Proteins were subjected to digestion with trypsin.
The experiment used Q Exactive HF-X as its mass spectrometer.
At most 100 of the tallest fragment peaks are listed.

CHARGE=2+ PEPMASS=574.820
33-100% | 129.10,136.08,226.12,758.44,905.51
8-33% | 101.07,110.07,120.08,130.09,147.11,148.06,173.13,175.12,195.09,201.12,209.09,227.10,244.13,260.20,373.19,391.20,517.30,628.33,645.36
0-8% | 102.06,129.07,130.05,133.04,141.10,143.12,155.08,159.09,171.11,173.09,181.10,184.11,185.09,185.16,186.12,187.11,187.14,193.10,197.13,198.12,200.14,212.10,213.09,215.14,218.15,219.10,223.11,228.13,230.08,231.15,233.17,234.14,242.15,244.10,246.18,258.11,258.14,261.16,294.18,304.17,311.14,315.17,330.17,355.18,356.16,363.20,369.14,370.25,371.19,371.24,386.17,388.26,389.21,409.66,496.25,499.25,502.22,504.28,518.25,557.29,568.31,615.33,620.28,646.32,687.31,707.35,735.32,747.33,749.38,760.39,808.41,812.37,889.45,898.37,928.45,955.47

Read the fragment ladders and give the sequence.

The precursor, m/z 574.820 with charge state 2+, has neutral mass 1147.625 Da.

y ladder from the C-terminus, baseline water + proton = 19.018:
y1 147.11: +128.09 = K
y2 260.20: +113.09 = L/I
y3 388.26: +128.06 = Q
y4 517.30: +129.04 = E
y5 645.36: +128.06 = Q
y6 758.44: +113.08 = L/I
y7 905.51: +147.07 = F
Whole peptide (MH+) minus the last y ion: 243.12 = maybe D + K, or R + S; order not shown

For the b series, read from the N-terminus and start from a proton (1.007):
b2 244.13: +243.12 = maybe D + K, or R + S; order not shown
b3 391.20: +147.07 = F
b4 504.28: +113.08 = L/I

Sequence with mass gaps: {243.12}FLQEQLK. Mass does not tell L from I, so L stands for either.

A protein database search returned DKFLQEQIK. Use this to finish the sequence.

Gap 243.12 -> DK (243.122)
The peptide's calculated mass is 1147.624 Da.

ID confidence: 0.99
Assigned peaks: 101.07 -> immonium Q, 102.06 -> immonium E, 120.08 -> immonium F, 129.10 -> y1-H2O, 130.09 -> y1-NH3, 147.11 -> y1, 226.12 -> b2-H2O, 227.10 -> b2-NH3, 244.13 -> b2, 260.20 -> y2, 363.20 -> a3, 370.25 -> y3-H2O, 373.19 -> b3-H2O, 386.17 -> int QEQ, 388.26 -> y3, 391.20 -> b3, 499.25 -> int LQEQ, 504.28 -> b4, 517.30 -> y4, 628.33 -> y5-NH3, 645.36 -> y5, 758.44 -> y6, 905.51 -> y7